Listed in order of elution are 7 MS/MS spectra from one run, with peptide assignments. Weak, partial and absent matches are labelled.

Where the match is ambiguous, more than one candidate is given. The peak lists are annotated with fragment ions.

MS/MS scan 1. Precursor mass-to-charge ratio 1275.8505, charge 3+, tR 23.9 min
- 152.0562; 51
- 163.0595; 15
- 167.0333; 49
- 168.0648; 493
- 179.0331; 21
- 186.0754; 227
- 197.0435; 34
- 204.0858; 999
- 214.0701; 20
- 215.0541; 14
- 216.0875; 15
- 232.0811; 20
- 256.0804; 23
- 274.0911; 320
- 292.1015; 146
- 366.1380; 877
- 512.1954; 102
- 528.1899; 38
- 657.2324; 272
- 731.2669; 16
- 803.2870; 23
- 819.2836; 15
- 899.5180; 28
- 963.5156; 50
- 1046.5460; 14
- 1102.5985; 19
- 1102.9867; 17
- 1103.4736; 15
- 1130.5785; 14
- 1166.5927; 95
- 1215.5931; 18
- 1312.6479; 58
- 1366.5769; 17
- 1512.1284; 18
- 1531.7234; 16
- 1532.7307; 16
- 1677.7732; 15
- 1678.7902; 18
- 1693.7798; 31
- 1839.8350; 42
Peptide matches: unidentified

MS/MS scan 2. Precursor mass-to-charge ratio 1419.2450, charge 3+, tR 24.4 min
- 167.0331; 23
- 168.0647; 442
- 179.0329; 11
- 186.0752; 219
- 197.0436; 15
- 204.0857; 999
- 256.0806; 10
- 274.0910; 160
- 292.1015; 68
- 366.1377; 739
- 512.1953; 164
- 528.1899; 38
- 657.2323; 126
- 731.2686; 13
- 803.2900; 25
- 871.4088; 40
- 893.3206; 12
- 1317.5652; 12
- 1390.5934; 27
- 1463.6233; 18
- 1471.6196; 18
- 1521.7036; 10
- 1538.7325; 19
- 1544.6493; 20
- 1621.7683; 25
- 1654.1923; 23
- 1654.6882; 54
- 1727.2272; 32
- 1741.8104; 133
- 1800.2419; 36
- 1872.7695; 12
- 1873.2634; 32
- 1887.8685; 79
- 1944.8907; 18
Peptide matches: no peptide assigned

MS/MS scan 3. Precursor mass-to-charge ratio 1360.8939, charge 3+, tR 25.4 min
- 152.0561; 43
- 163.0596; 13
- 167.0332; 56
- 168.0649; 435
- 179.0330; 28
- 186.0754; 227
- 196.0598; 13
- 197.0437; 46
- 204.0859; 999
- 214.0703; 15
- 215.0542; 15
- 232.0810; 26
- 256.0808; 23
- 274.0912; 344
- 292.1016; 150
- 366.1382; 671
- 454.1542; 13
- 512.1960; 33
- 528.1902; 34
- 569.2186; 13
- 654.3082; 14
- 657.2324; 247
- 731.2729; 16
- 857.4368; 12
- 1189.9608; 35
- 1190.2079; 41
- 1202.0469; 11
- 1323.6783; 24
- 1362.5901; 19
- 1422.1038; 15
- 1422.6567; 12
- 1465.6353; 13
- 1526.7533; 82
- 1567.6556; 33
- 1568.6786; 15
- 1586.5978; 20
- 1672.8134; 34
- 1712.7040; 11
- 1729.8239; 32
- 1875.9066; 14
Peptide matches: not identified

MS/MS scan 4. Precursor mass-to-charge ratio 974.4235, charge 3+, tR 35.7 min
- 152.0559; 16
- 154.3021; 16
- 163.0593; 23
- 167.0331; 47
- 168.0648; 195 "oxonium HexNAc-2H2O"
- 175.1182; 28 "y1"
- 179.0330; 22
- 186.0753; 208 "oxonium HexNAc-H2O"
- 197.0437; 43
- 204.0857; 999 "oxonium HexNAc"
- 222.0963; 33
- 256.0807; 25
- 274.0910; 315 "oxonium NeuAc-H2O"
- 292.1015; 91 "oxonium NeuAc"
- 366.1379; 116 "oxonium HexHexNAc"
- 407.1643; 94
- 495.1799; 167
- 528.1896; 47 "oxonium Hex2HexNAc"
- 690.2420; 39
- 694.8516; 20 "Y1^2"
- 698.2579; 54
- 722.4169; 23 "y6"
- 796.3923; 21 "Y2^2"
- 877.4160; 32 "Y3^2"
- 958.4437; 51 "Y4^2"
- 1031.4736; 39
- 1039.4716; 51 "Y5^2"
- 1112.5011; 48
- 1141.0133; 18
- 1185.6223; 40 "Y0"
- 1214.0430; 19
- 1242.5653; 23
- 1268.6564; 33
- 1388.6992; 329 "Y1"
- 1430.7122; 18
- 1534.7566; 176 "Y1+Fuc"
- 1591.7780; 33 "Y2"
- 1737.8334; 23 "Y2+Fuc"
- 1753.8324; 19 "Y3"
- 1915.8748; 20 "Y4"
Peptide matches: {"SYN(HexNAc4Hex3Fuc1NeuAc1)VTSVLFR": 0.90}

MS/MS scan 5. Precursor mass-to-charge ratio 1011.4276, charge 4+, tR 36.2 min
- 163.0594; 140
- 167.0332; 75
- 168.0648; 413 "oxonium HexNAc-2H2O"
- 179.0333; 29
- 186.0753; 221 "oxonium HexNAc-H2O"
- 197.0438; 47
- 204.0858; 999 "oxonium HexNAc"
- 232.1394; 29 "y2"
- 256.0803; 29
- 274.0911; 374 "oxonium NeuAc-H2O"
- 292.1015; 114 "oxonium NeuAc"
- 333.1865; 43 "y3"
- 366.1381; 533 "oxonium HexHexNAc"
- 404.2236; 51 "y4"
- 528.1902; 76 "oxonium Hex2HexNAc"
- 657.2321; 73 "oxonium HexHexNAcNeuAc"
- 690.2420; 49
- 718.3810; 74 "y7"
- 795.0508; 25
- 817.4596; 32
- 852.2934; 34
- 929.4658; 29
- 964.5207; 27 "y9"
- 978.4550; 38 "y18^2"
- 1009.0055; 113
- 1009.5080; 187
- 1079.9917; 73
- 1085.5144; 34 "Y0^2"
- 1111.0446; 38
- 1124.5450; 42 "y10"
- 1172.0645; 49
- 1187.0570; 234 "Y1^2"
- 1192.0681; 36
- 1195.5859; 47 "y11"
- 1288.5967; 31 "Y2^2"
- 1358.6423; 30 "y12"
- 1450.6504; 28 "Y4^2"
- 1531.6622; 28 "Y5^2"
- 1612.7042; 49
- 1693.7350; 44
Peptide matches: {"ITPNNN(HexNAc3Hex6NeuAc1)GTYAC(cam)FVSNLATGR": 0.90}

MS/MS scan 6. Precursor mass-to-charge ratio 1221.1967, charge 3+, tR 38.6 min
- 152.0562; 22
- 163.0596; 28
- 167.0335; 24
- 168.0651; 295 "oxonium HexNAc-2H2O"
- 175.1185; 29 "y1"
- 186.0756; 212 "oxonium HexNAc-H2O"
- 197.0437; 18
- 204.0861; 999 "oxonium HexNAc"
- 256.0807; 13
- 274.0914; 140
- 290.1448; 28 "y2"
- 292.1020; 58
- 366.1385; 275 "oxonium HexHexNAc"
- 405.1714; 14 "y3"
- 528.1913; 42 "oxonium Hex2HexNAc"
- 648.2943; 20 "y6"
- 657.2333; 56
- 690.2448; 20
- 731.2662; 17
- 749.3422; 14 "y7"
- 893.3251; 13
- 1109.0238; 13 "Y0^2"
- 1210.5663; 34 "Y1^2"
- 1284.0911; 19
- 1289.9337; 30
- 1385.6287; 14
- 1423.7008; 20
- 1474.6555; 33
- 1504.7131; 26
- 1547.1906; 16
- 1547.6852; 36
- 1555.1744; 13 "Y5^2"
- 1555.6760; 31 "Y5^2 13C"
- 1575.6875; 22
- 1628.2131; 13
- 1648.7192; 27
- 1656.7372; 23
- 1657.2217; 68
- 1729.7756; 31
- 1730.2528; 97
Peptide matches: {"SLGSGGSVSQLFSNFTGSVDDR with an N-glycan of about 1445 Da, composition not settled": 0.90}

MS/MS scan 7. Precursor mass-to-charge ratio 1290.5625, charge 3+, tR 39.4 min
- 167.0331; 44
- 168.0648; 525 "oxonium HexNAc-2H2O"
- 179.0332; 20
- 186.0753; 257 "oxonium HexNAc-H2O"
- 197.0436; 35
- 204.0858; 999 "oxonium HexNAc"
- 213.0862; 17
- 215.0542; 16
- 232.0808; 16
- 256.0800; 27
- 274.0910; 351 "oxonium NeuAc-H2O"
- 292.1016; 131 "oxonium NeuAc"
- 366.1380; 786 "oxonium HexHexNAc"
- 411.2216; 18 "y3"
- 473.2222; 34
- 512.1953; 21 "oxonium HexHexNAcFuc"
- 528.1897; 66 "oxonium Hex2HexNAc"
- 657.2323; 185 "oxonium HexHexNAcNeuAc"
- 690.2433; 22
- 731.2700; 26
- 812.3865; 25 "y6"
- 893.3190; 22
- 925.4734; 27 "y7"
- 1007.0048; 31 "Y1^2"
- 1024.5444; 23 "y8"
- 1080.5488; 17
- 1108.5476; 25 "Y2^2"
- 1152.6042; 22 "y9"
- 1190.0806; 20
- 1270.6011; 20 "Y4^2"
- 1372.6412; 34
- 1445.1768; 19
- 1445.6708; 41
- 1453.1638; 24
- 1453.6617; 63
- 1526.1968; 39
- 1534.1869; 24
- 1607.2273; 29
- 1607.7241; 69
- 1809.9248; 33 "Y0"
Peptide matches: {"LN(HexNAc4Hex5Fuc1NeuAc1)DTTLQVLNTWYTK": 0.90}

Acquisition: Proteins digested either in solution (ISD) or by protein aggregation capture (PAC); optional plasma pretreatments coded SMSC and RPR; LC-MS/MS proteomics. Proteins were proteolysed with trypsin. Which fragmentation method? HCD.